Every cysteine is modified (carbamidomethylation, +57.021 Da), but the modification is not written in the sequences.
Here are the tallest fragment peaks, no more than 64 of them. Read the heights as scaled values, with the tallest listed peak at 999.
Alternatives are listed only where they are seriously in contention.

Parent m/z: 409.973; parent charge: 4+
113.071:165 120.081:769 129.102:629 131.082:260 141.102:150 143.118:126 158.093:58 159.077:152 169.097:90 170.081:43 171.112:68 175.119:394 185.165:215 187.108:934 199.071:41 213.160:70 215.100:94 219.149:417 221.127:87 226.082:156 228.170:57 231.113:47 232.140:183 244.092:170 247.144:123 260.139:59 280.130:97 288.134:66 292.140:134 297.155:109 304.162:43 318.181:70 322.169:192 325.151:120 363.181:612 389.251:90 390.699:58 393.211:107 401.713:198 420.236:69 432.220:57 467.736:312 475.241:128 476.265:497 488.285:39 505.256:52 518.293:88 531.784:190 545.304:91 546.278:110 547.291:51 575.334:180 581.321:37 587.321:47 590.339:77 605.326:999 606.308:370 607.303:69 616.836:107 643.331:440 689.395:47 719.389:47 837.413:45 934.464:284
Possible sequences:
1. GTFVAVKPGHPAYHR: 99%
Bond coverage: 11 of 14
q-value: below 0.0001
Observed mass: 1635.863 Da
Identified fragments: 120.081 -> imm(F); 131.082 -> a2; 158.093 -> y1-NH3; 159.077 -> b2; 175.119 -> y1; 288.134 -> b3-H2O; 292.140 -> PGH internal; 318.181 -> FVA internal; 322.169 -> y5++; 363.181 -> GHPA internal; 390.699 -> y6++; 420.236 -> KPGH internal; 467.736 -> y8++; 475.241 -> y3; 531.784 -> y9++; 546.278 -> y4; 581.321 -> y10++; 616.836 -> y11++; 643.331 -> y5; 837.413 -> y7; 934.464 -> y8

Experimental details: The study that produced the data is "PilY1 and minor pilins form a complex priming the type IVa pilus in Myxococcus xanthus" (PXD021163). The sample was obtained from Myxococcus xanthus DK 1622. Recorded for this sample: strain: DK1622 derivative. Proteins were digested with trypsin. The data come from Q Exactive.